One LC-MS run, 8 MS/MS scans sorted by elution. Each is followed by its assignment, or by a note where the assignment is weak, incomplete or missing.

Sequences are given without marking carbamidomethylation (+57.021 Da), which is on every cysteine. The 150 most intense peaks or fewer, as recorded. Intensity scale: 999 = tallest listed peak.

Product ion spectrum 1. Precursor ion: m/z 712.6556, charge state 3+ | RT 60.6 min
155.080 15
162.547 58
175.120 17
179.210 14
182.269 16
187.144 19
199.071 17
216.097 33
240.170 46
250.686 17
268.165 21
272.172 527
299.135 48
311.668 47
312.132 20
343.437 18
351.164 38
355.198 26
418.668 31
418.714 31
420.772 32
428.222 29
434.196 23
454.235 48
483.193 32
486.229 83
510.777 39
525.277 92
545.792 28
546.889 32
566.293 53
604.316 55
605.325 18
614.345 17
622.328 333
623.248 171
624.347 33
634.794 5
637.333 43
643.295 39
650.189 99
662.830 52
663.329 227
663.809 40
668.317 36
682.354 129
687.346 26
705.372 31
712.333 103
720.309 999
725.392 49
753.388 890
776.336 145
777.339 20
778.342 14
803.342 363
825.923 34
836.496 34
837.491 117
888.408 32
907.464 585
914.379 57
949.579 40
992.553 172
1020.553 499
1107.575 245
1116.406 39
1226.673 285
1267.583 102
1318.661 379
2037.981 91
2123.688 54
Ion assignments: 175.120 [y1], 272.172 [y2], 623.248 [y5], 312.132 [y5++], 720.309 [y6], 1116.406 [y9], 486.229 [b4], 682.354 [b6], 753.388 [b7], 907.464 [b9], 454.235 [b9++], 1020.553 [b10], 510.777 [b10++], 1107.575 [b11], 428.222 [y4-H3PO4], 525.277 [y5-H3PO4], 622.328 [y6-H3PO4], 311.668 [y6-H3PO4++], 803.342 [y7-H3PO4], 643.295 [y12-H3PO4++], 1318.661 [b13-H3PO4], 725.392 [a7], 992.553 [a10], 155.080 [internal PG], 216.097 [internal SQ], 268.165 [internal PVA], 355.198 [internal PGLS]
Call: AEERPVAPGLSQT(ph)PPSS(ph)PR
Estimated confidence: 95%
Lower-ranked matches: AEERPVAPGLSQT(ph)PPS(ph)SPR [5%]
Cleavages seen: 10 of 18; Order taken from the database: A1-R4, P5-V6, P8-G9, Q12-T13, P15-S17

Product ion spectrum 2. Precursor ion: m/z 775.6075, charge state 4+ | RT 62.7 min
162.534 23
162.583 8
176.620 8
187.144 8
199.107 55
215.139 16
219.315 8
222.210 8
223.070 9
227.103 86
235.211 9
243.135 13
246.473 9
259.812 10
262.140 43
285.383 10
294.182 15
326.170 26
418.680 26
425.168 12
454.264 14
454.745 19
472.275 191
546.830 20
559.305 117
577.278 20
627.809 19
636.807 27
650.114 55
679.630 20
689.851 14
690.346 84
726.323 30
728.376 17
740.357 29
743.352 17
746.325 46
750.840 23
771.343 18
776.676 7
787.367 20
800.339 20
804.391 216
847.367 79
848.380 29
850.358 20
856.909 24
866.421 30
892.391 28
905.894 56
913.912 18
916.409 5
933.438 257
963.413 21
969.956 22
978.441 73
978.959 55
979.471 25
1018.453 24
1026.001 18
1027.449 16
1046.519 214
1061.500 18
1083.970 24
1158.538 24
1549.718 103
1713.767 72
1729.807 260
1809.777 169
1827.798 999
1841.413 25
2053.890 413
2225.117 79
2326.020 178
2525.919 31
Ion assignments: 262.140 [y2], 472.275 [y4], 559.305 [y5], 690.346 [y6], 804.391 [y7], 933.438 [y8], 1046.519 [y9], 636.807 [y11++], 771.343 [b15++], 1713.767 [b17], 1827.798 [b18], 2053.890 [b20], 1027.449 [b20++], 454.264 [y4-H2O], 787.367 [y7-NH3], 916.409 [y8-NH3], 1158.538 [y10-NH3], 627.809 [y11-H2O++], 740.357 [b8-H3PO4], 1729.807 [b18-H3PO4], 1809.777 [b18-H2O], 905.894 [b18-NH3++], 1018.453 [b20-H2O++], 199.107 [internal TP], 215.139 [internal EL-CO], 227.103 [internal PE], 243.135 [internal EL], 326.170 [internal PLD]
Call: KTPEGSAS(ph)PVQGQHGATNPELENMSPLDK
Estimated confidence: 55%
Lower-ranked matches: KT(ph)PEGSASPVQGQHGATNPELENMSPLDK [20%]; KTPEGS(ph)ASPVQGQHGATNPELENMSPLDK [10%]

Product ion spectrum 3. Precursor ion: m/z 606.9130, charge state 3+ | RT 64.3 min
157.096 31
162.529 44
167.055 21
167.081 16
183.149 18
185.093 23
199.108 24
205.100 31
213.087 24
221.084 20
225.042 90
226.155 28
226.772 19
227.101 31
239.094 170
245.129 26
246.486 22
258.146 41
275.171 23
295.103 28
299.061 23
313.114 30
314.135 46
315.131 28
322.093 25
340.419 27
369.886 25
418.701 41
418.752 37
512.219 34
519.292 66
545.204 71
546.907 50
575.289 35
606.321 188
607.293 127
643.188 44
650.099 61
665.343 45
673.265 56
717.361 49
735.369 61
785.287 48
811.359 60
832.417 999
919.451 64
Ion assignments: 275.171 [y2], 519.292 [y4], 735.369 [y6], 832.417 [y7], 919.451 [y8], 258.146 [y2-NH3], 717.361 [y6-H2O], 545.204 [b5-H3PO4], 673.265 [b6-H3PO4], 205.100 [a2], 157.096 [internal SP-CO], 167.081 [internal SP-H2O], 185.093 [internal SP], 199.108 [internal PE-CO], 227.101 [internal PE], 245.129 [internal PF], 314.135 [internal ESP]
Call: TMS(ph)NEQESPESPFQK
Estimated confidence: 55%
Lower-ranked matches: T(ph)MSNEQESPESPFQK [40%]

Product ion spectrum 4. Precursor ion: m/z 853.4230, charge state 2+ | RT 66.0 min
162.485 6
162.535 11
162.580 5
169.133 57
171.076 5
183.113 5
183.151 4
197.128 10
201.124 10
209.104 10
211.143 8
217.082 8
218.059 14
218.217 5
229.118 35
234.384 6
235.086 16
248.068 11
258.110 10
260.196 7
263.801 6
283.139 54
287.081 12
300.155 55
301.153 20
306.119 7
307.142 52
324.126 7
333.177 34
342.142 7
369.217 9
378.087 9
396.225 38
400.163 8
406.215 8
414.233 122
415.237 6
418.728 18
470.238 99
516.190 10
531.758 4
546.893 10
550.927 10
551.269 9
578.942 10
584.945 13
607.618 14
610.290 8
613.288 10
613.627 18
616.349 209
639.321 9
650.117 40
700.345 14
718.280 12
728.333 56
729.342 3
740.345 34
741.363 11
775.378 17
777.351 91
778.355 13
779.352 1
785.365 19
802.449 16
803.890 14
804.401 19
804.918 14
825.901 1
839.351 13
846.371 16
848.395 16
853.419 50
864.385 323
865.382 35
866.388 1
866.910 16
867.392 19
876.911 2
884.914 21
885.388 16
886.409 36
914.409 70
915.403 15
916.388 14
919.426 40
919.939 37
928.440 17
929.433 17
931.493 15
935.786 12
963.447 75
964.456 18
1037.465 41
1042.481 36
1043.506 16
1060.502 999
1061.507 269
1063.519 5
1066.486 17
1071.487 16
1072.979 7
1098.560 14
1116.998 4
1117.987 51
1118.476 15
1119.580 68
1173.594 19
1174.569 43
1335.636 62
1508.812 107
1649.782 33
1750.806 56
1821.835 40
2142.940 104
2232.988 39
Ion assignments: 307.142 [y2], 406.215 [y3], 616.349 [y5], 802.449 [y7], 931.493 [y8], 1119.580 [y10], 1335.636 [y12], 229.118 [b2], 300.155 [b3], 201.124 [a2], 853.419 [precursor++]
Call: IDAASESTESVPLVCK
Estimated confidence: 90%
Lower-ranked matches: none
Cleavages seen: 9 of 15; Order taken from the database: I1-D2, S5-E6, S7-T8, S10-V11, P12-L13, C15-K16

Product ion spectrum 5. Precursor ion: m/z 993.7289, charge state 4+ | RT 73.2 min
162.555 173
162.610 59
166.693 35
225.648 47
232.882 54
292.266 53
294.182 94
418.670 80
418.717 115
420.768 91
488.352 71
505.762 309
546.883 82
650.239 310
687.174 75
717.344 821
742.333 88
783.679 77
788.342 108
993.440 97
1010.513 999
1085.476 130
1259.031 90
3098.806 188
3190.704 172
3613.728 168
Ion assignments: 717.344 [y7], 1010.513 [y10], 505.762 [y10++], 788.342 [b7], 1085.476 [b10], 294.182 [internal PPV]
Call: DTQGKEEPEAPQKPPTQDLAQETVDQTPPVPGTEEGK
Estimated confidence: 60%
Lower-ranked matches: none

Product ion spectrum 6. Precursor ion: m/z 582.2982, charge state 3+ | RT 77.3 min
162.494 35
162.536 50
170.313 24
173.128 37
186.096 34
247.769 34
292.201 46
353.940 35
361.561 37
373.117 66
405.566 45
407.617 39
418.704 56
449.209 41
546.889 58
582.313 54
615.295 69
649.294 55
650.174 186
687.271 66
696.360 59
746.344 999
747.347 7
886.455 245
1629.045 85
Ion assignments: 649.294 [y5], 746.344 [y6], 615.295 [b5], 886.455 [b8], 373.117 [internal PCD], 747.347 [y6 isotope]
Call: DKIEELTGIPCDVQK
Estimated confidence: 90%
Lower-ranked matches: none
Cleavages seen: 4 of 14; Order taken from the database: D1-E5, L6-G8, C11-K15

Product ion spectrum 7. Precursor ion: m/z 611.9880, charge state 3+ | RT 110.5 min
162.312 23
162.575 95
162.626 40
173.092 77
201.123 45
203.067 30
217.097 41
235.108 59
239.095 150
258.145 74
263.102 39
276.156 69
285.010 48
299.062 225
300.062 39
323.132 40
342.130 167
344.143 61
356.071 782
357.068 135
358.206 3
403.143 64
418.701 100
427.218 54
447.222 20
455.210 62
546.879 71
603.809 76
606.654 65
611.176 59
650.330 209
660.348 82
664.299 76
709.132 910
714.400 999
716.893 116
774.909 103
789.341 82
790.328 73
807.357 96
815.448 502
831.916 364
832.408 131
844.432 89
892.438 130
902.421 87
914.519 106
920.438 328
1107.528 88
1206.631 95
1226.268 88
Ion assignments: 714.400 [y6], 815.448 [y7], 914.519 [y8], 263.102 [b2], 807.357 [b7], 920.438 [b8], 844.432 [b15++], 789.341 [b7-H2O], 790.328 [b7-NH3], 902.421 [b8-H2O], 235.108 [a2], 892.438 [a8], 342.130 [internal PED], 427.218 [internal VTPE], 455.210 [internal PEDI]
Call: FDDDKVSIVTPEDILK
Estimated confidence: 90%
Lower-ranked matches: none
Cleavages seen: 6 of 15; Order taken from the database: F1-D2, D3-S7, P11-L15

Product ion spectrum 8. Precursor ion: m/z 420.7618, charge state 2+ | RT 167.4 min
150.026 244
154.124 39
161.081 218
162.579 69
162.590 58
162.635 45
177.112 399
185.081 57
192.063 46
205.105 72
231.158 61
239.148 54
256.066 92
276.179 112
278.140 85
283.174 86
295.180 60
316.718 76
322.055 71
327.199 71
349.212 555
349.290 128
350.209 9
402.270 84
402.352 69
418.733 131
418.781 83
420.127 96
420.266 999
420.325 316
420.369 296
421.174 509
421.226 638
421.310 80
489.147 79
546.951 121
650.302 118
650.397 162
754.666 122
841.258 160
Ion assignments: none
Call: no reliable match

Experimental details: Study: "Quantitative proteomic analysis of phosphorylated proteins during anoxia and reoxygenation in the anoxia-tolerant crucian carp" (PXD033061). The sample under study is from Carassius carassius. Brain tissue lysed, acetone-precipitated, reduced, alkylated and trypsin-digested; phosphopeptides enriched on TiO2; nano-LC C18 50 cm, 180 min gradient; Q Exactive data-dependent top-10 HCD, label-free quantitation. Recorded for this sample: material: brain; extract: phosphopeptides (TiO2 enrichment). The protease used was trypsin. Measurements were performed with Q Exactive as the instrument.